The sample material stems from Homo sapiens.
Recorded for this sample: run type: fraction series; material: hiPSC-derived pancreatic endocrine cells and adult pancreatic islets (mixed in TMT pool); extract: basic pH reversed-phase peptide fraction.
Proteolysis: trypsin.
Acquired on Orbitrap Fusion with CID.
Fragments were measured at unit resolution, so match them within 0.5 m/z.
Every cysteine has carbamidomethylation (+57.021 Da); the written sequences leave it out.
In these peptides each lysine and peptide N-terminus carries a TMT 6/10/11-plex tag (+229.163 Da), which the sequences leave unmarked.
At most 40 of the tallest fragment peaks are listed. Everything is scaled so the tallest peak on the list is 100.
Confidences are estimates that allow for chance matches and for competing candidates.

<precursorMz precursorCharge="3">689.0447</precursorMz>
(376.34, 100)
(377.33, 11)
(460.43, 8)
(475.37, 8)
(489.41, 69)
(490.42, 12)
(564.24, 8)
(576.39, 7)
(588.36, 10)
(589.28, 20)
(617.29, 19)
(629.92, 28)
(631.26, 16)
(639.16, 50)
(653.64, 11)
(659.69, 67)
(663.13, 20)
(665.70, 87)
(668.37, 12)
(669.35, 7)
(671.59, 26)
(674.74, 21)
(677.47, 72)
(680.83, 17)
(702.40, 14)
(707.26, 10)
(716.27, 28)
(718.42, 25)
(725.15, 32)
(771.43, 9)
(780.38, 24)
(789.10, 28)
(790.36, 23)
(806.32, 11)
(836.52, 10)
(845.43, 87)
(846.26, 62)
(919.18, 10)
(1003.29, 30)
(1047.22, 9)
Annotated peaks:
376.34  y1
377.33  y1 isotope
489.41  y2
490.42  y2 isotope
564.24  a3
588.36  b8^2+
617.29  y3
629.92  b9-H2O^2+
639.16  b9^2+
674.74  b10^2+
707.26  b4
718.42  y4
725.15  b11^2+
771.43  y5-H2O
789.10  b12^2+
806.32  b5
836.52  b13-H2O^2+
845.43  b13^2+
Best hit: MCADVLQQTATQIK (confident)
Chemical formula: C82[13C]8H155N21[15N]2O27S2
Calculated mass: 2064.1113 Da
Precursor error: +0.5 ppm
Share of listed intensity explained: 48%
Protein match: Mediator of RNA polymerase II transcription subunit 24 (MED24, O75448)